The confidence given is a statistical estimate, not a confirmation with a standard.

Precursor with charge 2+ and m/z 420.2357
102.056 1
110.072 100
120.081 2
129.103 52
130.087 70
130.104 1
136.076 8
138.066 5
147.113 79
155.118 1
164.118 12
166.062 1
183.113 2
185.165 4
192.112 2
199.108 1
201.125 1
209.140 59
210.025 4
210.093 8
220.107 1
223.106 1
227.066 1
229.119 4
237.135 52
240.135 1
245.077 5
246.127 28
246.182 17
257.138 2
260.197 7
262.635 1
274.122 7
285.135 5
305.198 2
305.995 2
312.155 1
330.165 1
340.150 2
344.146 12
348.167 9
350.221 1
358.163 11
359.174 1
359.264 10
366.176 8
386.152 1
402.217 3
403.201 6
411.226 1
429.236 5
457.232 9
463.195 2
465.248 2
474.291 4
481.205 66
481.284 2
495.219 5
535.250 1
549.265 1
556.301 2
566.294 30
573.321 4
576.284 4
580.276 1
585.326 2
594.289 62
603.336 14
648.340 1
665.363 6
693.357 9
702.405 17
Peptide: HVEDLVK
Confidence in the match: 99%
Modified residues: none; Monoisotopic mass: 838.4549 Da; Bond coverage: 6 of 6; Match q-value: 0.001; From protein: (R)-2-hydroxy-4-methylpentanoate CoA-transferase (hadA, Q5U921); Location: 284-290; Precursor neutral mass: 838.457 Da; Specificity: one end was not made by the enzyme; Order taken from the database: none
Marked peaks: 102.056 [imm(E)]; 110.072 [imm(H)]; 129.103 [y1-H2O]; 130.087 [y1-NH3]; 147.113 [y1]; 201.125 [internal VE-CO]; 209.140 [a2]; 227.066 [internal ED-H2O]; 229.119 [internal VE]; 237.135 [b2]; 245.077 [internal ED]; 246.182 [y2]; 340.150 [internal EDL-H2O]; 344.146 [internal VED]; 348.167 [b3-H2O]; 358.163 [internal EDL]; 359.264 [y3]; 366.176 [b3]; 411.226 [precursor-H2O++]; 457.232 [internal VEDL]; 463.195 [b4-H2O]; 474.291 [y4]; 481.205 [b4]; 566.294 [a5]; 576.284 [b5-H2O]; 585.326 [y5-H2O]; 594.289 [b5]; 603.336 [y5]; 665.363 [a6]; 693.357 [b6]; 702.405 [y6]

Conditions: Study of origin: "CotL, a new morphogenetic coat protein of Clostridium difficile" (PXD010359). Sample source (organism): Clostridioides difficile 630. Experimental condition: strain: 630; material: spores; extract: total spore proteins, urea 8 M. Enzymatic digestion was performed using trypsin. Precursors were fragmented using HCD; instrument: Q Exactive HF.